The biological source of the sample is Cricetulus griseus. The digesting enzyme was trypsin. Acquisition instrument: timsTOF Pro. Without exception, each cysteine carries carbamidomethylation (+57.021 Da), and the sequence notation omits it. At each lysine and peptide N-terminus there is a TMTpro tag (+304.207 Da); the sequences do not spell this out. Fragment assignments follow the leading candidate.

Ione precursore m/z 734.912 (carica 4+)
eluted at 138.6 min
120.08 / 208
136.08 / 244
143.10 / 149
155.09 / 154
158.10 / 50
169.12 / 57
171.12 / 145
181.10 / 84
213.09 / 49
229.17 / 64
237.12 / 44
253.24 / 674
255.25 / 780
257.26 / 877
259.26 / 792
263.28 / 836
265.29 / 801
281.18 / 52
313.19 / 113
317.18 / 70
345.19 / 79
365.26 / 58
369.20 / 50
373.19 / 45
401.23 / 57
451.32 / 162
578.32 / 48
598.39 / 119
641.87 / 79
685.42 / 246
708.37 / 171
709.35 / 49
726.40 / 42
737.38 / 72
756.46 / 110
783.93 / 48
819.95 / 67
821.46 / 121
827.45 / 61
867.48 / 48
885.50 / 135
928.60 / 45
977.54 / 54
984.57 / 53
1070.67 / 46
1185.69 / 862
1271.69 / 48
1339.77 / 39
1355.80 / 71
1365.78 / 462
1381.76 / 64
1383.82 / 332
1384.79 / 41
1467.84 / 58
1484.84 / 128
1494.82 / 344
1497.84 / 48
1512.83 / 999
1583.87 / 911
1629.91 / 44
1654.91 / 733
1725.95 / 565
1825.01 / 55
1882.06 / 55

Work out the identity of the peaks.
451.32 → y1 +K
598.39 → y2 +F
685.42 → y3 +S
756.46 → y4 +A
885.50 → y5 +E
984.57 → y6 +V
1070.67 → b7
1185.69 → b8 +D
641.87 → b9++ +P
1512.83 → b11 +TE
1583.87 → b12 +A
1654.91 → b13 +A
1725.95 → b14 +A
1825.01 → b15 +V
867.48 → y5-H2O
1365.78 → b10-H2O
1494.82 → b11-H2O
783.93 → b12-NH3++
1484.84 → a11
313.19 → int AAAV
120.08 → Imm-F

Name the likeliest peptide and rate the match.
RLAPITNDPTEAAAVGAVEASFK, near certain